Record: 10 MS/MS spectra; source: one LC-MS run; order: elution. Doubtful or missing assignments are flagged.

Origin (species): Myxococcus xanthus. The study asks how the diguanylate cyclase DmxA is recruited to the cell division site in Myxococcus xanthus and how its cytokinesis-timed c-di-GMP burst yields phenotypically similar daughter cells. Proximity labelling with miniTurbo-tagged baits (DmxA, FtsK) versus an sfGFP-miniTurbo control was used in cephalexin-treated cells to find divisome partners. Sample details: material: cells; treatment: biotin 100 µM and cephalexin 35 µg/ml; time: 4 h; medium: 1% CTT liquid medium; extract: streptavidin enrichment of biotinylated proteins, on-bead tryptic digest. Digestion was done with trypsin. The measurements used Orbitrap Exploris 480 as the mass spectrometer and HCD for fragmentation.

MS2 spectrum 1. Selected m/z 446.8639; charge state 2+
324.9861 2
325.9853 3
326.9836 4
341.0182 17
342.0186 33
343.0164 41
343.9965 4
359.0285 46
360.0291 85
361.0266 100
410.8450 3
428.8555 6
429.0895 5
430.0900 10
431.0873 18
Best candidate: unidentified

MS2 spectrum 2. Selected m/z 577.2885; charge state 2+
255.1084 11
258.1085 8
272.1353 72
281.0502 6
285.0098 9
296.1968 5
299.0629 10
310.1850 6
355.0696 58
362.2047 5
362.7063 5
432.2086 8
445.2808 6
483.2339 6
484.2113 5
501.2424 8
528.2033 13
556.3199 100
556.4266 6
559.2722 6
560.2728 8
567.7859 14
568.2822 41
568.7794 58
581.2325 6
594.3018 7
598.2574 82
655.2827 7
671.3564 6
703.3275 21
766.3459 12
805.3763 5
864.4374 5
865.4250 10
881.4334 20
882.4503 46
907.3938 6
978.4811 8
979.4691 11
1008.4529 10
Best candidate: unknown

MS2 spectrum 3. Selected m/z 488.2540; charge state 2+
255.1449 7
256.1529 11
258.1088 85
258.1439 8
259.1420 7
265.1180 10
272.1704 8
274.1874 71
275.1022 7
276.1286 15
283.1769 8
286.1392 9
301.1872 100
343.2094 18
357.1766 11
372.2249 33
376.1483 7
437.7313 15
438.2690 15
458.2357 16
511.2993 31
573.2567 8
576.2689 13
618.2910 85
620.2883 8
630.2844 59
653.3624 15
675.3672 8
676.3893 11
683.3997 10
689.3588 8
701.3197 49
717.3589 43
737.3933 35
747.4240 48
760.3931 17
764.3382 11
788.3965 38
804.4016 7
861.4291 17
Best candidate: unidentified

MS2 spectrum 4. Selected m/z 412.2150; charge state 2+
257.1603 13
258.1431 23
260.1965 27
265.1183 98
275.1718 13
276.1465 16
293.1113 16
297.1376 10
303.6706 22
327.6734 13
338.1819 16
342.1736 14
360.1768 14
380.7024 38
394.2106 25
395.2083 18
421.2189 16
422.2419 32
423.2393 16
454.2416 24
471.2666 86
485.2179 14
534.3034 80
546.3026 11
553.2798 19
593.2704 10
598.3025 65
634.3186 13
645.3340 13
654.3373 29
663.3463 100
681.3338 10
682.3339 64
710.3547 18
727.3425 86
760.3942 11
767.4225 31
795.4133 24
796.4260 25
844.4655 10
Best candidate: no confident match

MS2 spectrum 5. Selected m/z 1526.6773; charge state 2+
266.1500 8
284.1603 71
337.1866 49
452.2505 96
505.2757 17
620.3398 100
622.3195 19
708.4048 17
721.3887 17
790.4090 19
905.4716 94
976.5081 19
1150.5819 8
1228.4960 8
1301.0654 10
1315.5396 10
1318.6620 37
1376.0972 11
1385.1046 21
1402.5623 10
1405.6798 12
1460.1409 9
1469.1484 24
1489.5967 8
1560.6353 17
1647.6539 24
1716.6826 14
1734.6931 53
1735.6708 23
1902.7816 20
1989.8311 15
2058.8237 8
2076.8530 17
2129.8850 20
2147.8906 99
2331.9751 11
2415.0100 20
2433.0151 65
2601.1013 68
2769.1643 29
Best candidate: no reliable match

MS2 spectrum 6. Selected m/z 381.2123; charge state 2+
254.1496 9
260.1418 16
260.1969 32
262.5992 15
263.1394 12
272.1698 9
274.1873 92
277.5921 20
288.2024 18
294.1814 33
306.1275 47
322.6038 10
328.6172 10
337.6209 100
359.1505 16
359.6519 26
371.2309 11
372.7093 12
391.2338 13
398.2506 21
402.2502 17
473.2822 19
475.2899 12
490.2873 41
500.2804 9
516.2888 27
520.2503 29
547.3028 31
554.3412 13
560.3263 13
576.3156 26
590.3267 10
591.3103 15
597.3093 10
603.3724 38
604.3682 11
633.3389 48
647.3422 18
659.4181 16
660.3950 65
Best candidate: AVEAPFK, probability 55%
Identified fragments: 294.1814 = y2 | 591.3103 = y5 | 391.2338 = y3 | 597.3093 = b6-18

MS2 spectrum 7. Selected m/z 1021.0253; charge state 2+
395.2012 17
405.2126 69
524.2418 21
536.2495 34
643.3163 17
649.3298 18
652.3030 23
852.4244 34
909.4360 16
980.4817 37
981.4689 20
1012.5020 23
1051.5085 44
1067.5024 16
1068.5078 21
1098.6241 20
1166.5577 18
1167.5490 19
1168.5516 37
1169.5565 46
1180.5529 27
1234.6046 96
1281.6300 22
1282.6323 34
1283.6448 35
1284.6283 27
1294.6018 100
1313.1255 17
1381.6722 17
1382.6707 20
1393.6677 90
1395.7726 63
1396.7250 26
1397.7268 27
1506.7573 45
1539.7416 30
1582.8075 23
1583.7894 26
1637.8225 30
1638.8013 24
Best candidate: unassigned

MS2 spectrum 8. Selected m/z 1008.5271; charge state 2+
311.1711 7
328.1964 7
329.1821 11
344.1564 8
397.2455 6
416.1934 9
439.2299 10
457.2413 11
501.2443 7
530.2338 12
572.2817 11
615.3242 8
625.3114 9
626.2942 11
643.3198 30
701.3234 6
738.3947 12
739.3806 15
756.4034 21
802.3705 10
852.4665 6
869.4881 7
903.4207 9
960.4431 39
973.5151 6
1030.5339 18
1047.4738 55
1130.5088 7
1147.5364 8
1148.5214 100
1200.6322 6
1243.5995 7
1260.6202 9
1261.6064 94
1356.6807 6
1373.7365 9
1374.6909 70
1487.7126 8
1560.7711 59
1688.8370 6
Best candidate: no reliable match

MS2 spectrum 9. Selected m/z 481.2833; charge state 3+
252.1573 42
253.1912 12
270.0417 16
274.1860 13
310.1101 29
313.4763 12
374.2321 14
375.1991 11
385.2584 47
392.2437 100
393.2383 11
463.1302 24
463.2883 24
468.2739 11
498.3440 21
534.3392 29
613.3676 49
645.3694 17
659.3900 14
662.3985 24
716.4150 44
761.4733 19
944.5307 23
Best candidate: unassigned

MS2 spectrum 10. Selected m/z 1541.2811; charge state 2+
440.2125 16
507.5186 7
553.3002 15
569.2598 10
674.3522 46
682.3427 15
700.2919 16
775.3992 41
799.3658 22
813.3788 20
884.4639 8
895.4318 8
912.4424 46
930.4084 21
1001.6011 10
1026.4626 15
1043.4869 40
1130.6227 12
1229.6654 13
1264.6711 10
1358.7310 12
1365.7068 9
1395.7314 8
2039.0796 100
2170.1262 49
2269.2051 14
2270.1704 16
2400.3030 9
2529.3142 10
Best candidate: LPENVEMVMPGDNIAIEVELITPVAMEK, probability 90%
Identified fragments: 2039.0796 = y19 | 2170.1262 = y20 | 674.3522 = y6 | 912.4424 = b8 | 775.3992 = y7 | 1043.4869 = b9 | 813.3788 = b7 | 440.2125 = internal PENV | 1026.4626 = b9-17 | 682.3427 = b6 | 553.3002 = b5 | 2269.2051 = y21 | 1229.6654 = y11 | 1358.7310 = y12 | 1130.6227 = y10 | 569.2598 = internal PENVE | 2529.3142 = y23 | 895.4318 = b8-17